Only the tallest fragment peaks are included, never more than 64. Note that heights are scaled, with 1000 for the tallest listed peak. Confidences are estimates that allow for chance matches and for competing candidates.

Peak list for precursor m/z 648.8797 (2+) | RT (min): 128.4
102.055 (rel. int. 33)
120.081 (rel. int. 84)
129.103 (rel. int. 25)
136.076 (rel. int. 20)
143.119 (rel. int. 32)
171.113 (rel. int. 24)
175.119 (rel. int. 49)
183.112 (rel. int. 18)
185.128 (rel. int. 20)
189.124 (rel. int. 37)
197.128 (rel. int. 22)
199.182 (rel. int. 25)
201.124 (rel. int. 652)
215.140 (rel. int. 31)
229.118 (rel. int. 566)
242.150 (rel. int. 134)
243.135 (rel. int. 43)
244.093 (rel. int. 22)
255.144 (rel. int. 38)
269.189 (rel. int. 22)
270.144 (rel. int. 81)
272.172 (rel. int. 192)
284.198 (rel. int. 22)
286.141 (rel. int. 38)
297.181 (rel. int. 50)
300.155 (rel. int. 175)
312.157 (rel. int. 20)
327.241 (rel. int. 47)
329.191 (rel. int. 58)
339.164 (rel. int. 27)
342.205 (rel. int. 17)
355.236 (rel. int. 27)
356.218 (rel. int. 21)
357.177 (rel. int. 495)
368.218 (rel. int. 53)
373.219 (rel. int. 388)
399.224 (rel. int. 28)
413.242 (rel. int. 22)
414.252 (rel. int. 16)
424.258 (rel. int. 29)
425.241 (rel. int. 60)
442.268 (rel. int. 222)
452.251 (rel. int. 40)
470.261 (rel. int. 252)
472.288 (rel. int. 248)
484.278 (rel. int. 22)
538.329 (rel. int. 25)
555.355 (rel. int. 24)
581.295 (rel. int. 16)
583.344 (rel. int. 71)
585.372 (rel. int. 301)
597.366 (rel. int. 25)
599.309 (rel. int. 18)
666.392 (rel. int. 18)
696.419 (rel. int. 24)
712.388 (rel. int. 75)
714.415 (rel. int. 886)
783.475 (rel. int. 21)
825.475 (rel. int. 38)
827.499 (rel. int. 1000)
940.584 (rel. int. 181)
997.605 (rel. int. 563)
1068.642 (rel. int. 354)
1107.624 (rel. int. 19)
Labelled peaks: y1 +R = 175.119, y2 +P = 272.172, y3 +T = 373.219, y4 +V = 472.288, y5 +L = 585.372, y6 +E = 714.415, y7 +I = 827.499, y7++ = 414.252, y8 +L = 940.584, y9 +G = 997.605, y10 +A = 1068.642, b2 +DL = 229.118, b3 +A = 300.155, b4 +G = 357.177, b5 +L = 470.261, b6 +I = 583.344, b7 +E = 712.388, b8 +L = 825.475, y2-NH3 = 255.144, b4-H2O = 339.164, b5-H2O = 452.251, a2 = 201.124, a5 = 442.268, internal GL-CO = 143.119, internal GL = 171.113, internal LA = 185.128, internal IE-CO = 215.140, internal LAG = 242.150, internal IE = 243.135, internal GLI = 284.198, internal ELV = 342.205, internal LAGL = 355.236, internal LIE = 356.218, internal GLIE = 413.242, imm. E = 102.055
Hits:
#1 DLAGLIELVTPR, 0.50
#2 DLAGLIEIVTPR, 0.50
Measured neutral mass: 1295.745 Da

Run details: The proteins had been digested by trypsin. Recorded with HCD fragmentation (instrument: Orbitrap Exploris 480).